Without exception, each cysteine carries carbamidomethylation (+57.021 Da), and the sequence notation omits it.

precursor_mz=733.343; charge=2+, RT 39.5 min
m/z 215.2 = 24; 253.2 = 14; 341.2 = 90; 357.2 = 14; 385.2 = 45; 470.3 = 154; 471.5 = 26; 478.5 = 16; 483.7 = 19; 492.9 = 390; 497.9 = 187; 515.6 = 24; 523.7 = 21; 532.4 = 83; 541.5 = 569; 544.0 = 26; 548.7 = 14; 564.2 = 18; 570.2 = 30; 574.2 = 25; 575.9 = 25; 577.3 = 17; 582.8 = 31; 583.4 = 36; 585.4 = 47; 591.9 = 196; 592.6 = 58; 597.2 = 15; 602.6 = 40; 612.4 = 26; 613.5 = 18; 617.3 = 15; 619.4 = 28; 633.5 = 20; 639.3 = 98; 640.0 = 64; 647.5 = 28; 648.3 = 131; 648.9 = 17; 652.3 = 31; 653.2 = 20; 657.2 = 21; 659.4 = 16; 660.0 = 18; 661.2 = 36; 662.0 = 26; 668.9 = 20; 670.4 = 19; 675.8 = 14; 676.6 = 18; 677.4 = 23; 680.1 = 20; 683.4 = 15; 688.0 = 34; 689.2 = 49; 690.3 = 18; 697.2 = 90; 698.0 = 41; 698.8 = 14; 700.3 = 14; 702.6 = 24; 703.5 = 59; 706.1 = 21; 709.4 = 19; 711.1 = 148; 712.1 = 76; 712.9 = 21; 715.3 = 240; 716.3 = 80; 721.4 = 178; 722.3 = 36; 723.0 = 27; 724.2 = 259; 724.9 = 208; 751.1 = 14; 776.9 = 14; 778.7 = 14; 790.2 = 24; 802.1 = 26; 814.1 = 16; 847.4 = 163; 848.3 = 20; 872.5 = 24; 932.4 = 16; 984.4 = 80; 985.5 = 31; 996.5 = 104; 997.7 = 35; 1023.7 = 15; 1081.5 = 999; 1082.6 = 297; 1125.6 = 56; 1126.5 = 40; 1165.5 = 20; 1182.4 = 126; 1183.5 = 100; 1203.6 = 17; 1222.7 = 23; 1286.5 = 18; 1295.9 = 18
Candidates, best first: {"AVITPHDFDECR(+6.02)": "99%"}
Modifications: a heavy SILAC label on R12
Monoisotopic mass: 1464.6763 Da
Matched intensity: 64%
Bond coverage: 8 of 11
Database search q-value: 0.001
Protein's organism: Mus musculus
Observed mass: 1464.671 Da
Stretches of unproven order: A1-V2, D7-F8, C11-R12
Marked peaks:
- 1081.5: y8
- 541.5: y8 2+
- 492.9: y7 2+
- 1082.6: y8 isotope
- 724.2: p-H2O 2+
- 715.3: y5-NH3
- 591.9: y9 2+
- 847.4: y6
- 470.3: y3
- 648.3: y10 2+
- 1182.4: y9
- 996.5: b9
- 1183.5: y9 isotope
- 639.3: y10-H2O 2+
- 341.2: y2
- 532.4: y8-H2O 2+
- 716.3: y5-NH3 isotope
- 984.4: y7
- 1125.6: b10
- 585.4: y4
- 385.2: b4
- 1126.5: b10 isotope
- 985.5: y7 isotope
- 619.4: b6
- 848.3: y6 isotope
- 1165.5: y9-NH3

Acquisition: Species: Mus musculus. The sample: strain: TtT/GF; material: cultured cells; silac mix: vehicle (light) and SB431542 TGFβ receptor I inhibitor (heavy); fraction: fraction 4. For digestion, trypsin was used. The mass spectrometer was LTQ Orbitrap. Fragment tolerance: 0.5 m/z.